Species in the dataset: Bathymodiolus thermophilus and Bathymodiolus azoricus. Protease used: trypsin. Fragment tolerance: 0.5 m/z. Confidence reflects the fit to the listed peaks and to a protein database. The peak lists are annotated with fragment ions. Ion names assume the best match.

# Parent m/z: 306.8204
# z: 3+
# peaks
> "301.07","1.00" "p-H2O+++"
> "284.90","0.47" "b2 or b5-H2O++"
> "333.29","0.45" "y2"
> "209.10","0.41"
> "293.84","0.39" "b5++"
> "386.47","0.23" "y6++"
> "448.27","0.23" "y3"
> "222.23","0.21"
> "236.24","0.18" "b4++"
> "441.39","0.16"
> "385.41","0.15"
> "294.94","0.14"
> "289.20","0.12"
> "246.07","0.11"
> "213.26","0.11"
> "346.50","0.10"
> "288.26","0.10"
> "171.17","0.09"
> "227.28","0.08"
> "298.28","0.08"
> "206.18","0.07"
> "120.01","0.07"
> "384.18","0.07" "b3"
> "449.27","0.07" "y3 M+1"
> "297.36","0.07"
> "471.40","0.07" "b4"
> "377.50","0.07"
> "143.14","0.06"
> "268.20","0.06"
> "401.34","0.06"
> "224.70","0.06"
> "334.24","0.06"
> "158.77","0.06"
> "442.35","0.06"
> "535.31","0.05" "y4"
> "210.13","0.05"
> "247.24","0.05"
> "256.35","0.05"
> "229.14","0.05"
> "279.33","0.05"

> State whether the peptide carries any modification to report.
None.

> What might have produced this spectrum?
- FHVSDWK | 0.90